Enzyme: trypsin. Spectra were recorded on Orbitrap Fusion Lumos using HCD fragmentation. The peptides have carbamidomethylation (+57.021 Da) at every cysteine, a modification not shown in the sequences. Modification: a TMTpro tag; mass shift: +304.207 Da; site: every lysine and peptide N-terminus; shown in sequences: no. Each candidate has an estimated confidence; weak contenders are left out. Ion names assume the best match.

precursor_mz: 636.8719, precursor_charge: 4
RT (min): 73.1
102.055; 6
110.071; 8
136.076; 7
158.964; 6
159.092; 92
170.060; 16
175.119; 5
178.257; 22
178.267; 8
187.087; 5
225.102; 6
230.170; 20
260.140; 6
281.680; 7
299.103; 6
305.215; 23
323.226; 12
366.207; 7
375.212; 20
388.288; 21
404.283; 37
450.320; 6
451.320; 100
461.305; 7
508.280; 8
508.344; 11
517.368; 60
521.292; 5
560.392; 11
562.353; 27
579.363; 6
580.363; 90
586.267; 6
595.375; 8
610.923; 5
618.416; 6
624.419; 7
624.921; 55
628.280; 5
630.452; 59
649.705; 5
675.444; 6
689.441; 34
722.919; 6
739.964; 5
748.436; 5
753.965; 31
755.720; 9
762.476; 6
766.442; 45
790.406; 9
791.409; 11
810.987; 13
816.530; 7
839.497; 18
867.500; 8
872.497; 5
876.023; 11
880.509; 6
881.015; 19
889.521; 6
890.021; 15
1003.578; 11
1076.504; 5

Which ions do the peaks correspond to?
- 102.055: imm. E
- 159.092: imm. W
- 281.680: y2-H2O++
- 305.215: intact tag
- 375.212: y3-NH3++
- 404.283: b1
- 451.320: y1
- 517.368: b2
- 562.353: y2-H2O
- 580.363: y2
- 624.921: b5++
- 630.452: b3
- 689.441: b6++
- 748.436: y3-H2O
- 753.965: b7++
- 766.442: y3
- 810.987: b8++
- 816.530: b4
- 839.497: b9++
- 881.015: b10-H2O++
- 890.021: b10++

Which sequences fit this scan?
VIIWKEENGTWEK
Assignment confidence: firm, 99%

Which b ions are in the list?
b1, b2, b3, b4, b5, b6, b7, b8, b9 and b10.

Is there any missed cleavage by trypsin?
The count is 1, after K5.

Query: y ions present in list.
y1, y2 and y3.